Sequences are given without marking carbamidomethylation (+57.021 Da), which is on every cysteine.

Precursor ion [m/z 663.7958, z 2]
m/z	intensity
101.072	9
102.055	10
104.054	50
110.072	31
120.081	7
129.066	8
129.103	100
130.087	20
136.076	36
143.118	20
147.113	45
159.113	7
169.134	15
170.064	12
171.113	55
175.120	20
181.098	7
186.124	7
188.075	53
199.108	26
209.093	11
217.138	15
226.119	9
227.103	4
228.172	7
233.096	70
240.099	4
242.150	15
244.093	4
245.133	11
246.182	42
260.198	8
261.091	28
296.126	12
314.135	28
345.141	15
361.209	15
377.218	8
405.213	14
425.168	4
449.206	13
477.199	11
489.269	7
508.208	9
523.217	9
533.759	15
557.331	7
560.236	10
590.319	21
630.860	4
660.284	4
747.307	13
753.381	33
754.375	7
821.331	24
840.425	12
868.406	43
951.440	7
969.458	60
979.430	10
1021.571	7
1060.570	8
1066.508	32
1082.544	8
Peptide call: MEPTDYTQDVK (confidence 0.99)
PTMs: none; Molecular formula: C56H87N13O22S; Matched intensity: 67%; Bonds covered: 9 of 10; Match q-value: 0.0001; Protein match: Mannose-6-phosphate isomerase (103E1.170, Q870Y1); Residues: 337-347; Organism: Neurospora crassa; Neutral mass: 1325.577 Da
Marked peaks:
m/z 129.10: y1-H2O
m/z 233.10: a2
m/z 969.46: y8
m/z 171.11: int(PT-CO)
m/z 104.05: imm. M
m/z 147.11: y1
m/z 868.41: y7
m/z 246.18: y2
m/z 136.08: imm. Y
m/z 753.38: y6
m/z 1066.51: y9
m/z 261.09: b2
m/z 314.14: int(PTD)
m/z 199.11: int(PT)
m/z 590.32: y5
m/z 130.09: y1-NH3
m/z 361.21: y3
m/z 345.14: int(TQD)
m/z 533.76: y9²⁺
m/z 296.13: int(PTD-H2O)
m/z 209.09: int(EP-H2O)
m/z 477.20: int(PTDY)
m/z 102.06: imm. E
m/z 101.07: imm. Q
m/z 508.21: int(DYTQ)
m/z 489.27: y4
m/z 228.17: y2-H2O
m/z 181.10: int(PT-H2O)
m/z 951.44: y8-H2O
m/z 227.10: int(EP)
m/z 244.09: int(QD)

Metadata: Sample source (organism): Neurospora crassa. The sample: strain: FGSC 2489; genotype: wild type; medium: Vogel's salts, pre-grown on 2% sucrose; treatment: D-xylose; dose: 2 mM; time: 2 minute. Proteins were subjected to digestion with trypsin. The instrument was Q Exactive.